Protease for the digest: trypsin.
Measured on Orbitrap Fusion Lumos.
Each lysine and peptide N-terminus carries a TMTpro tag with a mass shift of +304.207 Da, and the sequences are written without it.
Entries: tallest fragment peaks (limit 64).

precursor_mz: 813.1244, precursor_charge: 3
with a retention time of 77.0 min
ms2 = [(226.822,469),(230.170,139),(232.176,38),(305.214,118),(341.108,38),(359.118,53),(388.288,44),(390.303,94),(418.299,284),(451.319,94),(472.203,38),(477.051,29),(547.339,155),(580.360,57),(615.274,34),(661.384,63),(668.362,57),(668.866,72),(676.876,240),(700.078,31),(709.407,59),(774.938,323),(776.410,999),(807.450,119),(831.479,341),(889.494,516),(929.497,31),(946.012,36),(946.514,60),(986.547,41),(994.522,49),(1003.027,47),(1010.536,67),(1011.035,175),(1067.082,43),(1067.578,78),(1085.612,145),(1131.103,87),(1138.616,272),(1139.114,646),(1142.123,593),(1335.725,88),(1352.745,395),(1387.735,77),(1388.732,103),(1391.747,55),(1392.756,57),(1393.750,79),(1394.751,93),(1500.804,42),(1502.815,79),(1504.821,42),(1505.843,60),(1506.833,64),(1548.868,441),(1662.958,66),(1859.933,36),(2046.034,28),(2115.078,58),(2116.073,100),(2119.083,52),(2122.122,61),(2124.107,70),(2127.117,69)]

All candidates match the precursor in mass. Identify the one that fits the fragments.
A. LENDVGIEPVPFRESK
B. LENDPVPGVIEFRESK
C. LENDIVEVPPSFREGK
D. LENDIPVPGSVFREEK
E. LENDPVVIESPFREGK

D fits best. b and y ions that find a matching peak: 10 for A, 8 for B, 11 for C, 18 for D and 8 for E.

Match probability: 0.99
Explained peaks:
- 776.410: b4
- 889.494: b5
- 1548.868: y11
- 1352.745: y9
- 831.479: y12(2+)
- 774.938: y11(2+)
- 418.299: b1
- 676.876: y9(2+)
- 547.339: b2
- 1085.612: b7
- 807.450: parent-NH3(3+)
- 305.214: cleaved tag
- 451.319: y1
- 390.303: a1
- 1335.725: y9-NH3
- 668.866: y9-NH3(2+) iso1
- 1010.536: y15(2+)
- 661.384: b3
- 946.514: y14(2+) iso1
- 709.407: y3
- 580.360: y2
- 668.362: y9-NH3(2+)
- 359.118: int. END
- 986.547: b6
- 472.203: int. ENDI
- 341.108: int. END-H2O
- 946.012: y14(2+)
- 929.497: b14(2+)